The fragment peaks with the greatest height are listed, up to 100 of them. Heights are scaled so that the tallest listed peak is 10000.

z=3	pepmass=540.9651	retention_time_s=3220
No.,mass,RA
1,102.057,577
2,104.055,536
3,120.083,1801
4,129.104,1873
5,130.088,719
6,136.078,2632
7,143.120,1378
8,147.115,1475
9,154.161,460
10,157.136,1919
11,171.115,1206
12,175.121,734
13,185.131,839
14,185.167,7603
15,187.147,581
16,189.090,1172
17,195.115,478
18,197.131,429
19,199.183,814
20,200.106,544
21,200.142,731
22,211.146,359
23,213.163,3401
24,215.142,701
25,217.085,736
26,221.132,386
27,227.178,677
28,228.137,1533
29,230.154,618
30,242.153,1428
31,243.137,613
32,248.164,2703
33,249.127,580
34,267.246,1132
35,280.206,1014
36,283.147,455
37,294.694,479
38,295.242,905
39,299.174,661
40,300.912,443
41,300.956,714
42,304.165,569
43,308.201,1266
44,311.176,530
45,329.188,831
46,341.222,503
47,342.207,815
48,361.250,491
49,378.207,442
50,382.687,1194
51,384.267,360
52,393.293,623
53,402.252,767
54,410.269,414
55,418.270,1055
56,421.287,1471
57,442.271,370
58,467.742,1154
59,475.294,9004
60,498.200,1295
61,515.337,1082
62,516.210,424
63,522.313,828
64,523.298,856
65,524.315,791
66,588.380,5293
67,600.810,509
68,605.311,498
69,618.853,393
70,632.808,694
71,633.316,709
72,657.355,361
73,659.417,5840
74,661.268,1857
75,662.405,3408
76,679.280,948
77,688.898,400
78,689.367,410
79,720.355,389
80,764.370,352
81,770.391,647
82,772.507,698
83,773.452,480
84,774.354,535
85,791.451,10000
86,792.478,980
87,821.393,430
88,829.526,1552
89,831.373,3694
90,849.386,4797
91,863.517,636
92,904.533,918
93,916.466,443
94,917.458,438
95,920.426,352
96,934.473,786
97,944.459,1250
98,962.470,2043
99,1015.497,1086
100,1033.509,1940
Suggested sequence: EDDRYLGLALGGLTK
Probability: 99%
Elemental formula: C71H117N19O24
Calculated monoisotopic mass: 1619.8519 Da
Precursor mass error: +13.3 ppm
Matched intensity: 53%
Backbone bonds with an ion: 11 of 14
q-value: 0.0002
Neutral mass: 1619.873 Da
Order not shown by the fragments: E1-R4
What each peak is:
a1	102.057
y1-H2O	129.104
y1-NH3	130.088
Imm-Y	136.078
int. LG-CO	143.120
y1	147.115
int. LA-CO	157.136
int. LG	171.115
int. LA	185.131
int. LT-CO	187.147
int. LT-H2O	197.131
int. LT	215.142
a2	217.085
int. LGG	228.137
y2-H2O	230.154
int. GLA	242.153
y2	248.164
y6²⁺	294.694
int. ALGG	299.174
int. GGLT	329.188
int. LGGL	341.222
y3	361.250
y4	418.270
y5	475.294
b4-H2O	498.200
b4	516.210
y6	588.380
y7	659.417
b5-H2O	661.268
b5	679.280
y8	772.507
b6-H2O	774.354
a7	821.393
y9	829.526
b7-H2O	831.373
b7	849.386
a8	934.473
b8-H2O	944.459
b8	962.470
b9-H2O	1015.497
b9	1033.509

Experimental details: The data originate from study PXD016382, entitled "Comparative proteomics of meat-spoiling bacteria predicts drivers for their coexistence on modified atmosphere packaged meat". Experimental condition: material: bacterial cells; medium: meat simulation medium; time: exponential growth phase. Protein digestion was performed with trypsin. The fragmentation method was HCD, and the measurements were made on Q Exactive HF-X.